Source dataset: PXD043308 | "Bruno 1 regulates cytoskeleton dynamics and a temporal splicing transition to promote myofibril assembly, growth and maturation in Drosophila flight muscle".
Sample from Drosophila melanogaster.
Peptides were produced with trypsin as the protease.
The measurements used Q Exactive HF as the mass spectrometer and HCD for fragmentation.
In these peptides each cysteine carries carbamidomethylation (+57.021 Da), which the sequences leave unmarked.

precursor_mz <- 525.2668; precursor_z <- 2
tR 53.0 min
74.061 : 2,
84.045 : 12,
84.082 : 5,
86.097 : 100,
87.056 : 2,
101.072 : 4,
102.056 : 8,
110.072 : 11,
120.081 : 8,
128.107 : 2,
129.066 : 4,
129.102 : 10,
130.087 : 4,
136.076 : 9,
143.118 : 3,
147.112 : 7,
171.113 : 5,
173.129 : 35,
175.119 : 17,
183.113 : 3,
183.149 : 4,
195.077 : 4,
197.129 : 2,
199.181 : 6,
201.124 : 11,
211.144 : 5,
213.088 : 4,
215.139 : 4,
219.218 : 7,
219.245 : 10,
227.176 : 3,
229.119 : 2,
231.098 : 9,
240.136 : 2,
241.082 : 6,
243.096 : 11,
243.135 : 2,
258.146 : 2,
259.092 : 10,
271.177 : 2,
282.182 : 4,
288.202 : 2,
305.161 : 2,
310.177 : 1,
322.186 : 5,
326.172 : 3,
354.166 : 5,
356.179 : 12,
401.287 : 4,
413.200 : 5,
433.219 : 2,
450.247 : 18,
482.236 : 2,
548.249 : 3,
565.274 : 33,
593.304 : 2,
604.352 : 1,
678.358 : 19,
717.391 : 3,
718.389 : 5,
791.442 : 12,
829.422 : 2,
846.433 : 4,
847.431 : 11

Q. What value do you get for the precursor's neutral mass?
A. Taking the proton mass 1.00728 off the m/z and then multiplying by 2 gives 1048.519 Da.

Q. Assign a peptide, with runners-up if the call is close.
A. EELLDQFR
How sure: 0.99
Other contenders: -

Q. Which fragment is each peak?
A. 84.045 is immonium E-H2O, 86.097 is immonium L/I, 101.072 is immonium Q, 102.056 is a1, 120.081 is immonium F, 175.119 is y1, 199.181 is internal LL-CO, 201.124 is internal LD-CO, 215.139 is internal EL-CO, 227.176 is internal LL, 229.119 is internal LD, 231.098 is a2, 241.082 is b2-H2O, 243.135 is internal EL, 259.092 is b2, 305.161 is y2-NH3, 322.186 is y2, 354.166 is b3-H2O, 433.219 is y3-NH3, 450.247 is y3, 548.249 is y4-NH3, 565.274 is y4, 678.358 is y5, 791.442 is y6

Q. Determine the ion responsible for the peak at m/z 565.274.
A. m/z 565.274: y4, the last 4 residues (DQFR), charge 1+.

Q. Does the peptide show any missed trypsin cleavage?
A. No.